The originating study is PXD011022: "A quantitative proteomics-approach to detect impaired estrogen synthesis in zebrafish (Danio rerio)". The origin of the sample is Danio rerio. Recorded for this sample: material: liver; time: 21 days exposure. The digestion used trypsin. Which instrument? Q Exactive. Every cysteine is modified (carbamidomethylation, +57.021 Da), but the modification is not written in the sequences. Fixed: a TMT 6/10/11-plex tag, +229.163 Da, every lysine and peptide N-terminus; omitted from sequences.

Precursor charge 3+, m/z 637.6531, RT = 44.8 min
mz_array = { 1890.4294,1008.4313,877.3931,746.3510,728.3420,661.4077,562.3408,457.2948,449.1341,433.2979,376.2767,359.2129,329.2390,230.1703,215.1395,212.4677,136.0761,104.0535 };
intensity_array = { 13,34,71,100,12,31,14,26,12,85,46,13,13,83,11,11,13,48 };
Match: ESENGMMLEVEGK [0.99]
Modifications: only the fixed ones
Elemental formula: C74[13C]8H137N17[15N]2O28S2
Calculated mass: 1909.9531 Da
Matched intensity: 84%
Backbone bonds with an ion: 8 of 12
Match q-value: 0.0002
From protein: Translationally-controlled tumor protein homolog (tpt1, Q9DGK4)
Residues: 22-34
Taxon: Danio rerio
Fragment assignments: 746.3510 is b5+, 433.2979 is y2+, 230.1703 is intact tag, 877.3931 is b6+, 104.0535 is immonium M, 376.2767 is y1+, 1008.4313 is b7+, 661.4077 is y4+, 562.3408 is y3+, 359.2129 is b1+, 728.3420 is b5-H2O+